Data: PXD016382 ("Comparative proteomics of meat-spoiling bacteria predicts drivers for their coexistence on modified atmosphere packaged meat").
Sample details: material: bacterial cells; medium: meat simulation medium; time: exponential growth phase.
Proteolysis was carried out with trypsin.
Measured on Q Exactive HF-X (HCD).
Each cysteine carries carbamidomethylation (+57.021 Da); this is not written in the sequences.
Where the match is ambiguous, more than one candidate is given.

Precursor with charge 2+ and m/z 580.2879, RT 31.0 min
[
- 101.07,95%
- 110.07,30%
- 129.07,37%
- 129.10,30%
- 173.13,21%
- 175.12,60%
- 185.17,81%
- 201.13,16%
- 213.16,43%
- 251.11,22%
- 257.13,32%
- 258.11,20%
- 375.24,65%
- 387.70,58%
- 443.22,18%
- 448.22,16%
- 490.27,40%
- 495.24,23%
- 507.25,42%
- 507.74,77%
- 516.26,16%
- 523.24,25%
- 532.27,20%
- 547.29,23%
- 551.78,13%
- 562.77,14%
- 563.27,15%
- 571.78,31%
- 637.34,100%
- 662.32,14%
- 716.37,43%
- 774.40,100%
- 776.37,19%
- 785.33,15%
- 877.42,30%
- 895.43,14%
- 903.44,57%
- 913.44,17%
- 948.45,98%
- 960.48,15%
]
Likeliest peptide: GAQEHFDSIR (confidence 99%)
Mods: none
Molecular formula: C49H74N16O17
Monoisotopic mass: 1158.5418 Da
Error: +16.8 ppm
Share of listed intensity explained: 66%
Species: Brochothrix thermosphacta
Order not fixed by the main ion series: S8-I9
Peaks accounted for: {"101.07": "a2", "110.07": "immonium H", "129.07": "b2", "173.13": "int. SI-CO", "175.12": "y1", "201.13": "int. SI", "257.13": "b3", "258.11": "int. QE", "375.24": "y3", "387.70": "y6 2+", "443.22": "y7-H2O 2+", "490.27": "y4", "495.24": "a5", "507.25": "y8-H2O 2+", "507.74": "y8-NH3 2+", "516.26": "y8 2+", "523.24": "b5", "551.78": "y9 2+", "571.78": "prec-NH3 2+", "637.34": "y5", "774.40": "y6", "785.33": "b7", "903.44": "y7"}
Probably co-isolated: IVATNDGSLDR (2+, m/z 580.81): b2 213.16, y5 547.29, y6 662.32, y8 877.42, y9 948.45